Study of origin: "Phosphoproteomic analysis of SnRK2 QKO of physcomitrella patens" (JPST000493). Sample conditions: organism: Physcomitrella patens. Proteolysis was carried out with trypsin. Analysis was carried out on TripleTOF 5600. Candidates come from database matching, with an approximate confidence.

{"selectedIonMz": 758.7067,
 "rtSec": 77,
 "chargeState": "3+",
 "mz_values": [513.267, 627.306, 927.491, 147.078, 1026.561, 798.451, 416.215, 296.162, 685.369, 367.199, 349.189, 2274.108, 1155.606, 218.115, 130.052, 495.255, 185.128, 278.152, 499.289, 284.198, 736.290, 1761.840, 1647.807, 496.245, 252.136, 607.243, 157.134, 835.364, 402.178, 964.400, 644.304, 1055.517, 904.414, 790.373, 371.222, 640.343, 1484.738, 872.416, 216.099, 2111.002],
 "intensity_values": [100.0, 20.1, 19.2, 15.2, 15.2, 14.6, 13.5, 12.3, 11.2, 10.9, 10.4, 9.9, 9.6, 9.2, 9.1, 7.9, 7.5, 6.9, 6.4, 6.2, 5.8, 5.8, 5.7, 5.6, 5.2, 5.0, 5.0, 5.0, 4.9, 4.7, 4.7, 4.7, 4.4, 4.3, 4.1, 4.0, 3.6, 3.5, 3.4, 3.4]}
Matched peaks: y1 +Q = 147.08, y2 +A = 218.12, y4 +PT = 416.22, y5 +P = 513.27, y6 +N = 627.31, y7 +Y = 790.37, y8 +N = 904.41, b2 +AL = 185.13, b3 +V = 284.20, b5 +SQ = 499.29, b6 +W = 685.37, b7 +L = 798.45, b8 +E = 927.49, b9 +V = 1026.56, b10 +E = 1155.61, b13 +SQN = 1484.74, b14 +Y = 1647.81, b15 +N = 1761.84, y1-NH3 = 130.05, y5-H2O = 495.26, y5-NH3 = 496.25, b19-NH3 = 2111.00, a2 = 157.13, parent = 2274.11, internal SQ = 216.10, internal PPT-H2O = 278.15, internal PPT = 296.16, internal PPTA = 367.20, internal SQW = 402.18
Peptide matches:
1) ALVSQWLEVESQNYNPPTAQ (99%)
Modifications: none
Elemental formula: C101H152N26O34
Precursor error: +0.8 ppm
Explained intensity: 86%
Cleavage: one end was not made by the enzyme
Order not fixed by the main ion series: A1-L2, S4-Q5, S11-Q12, P17-T18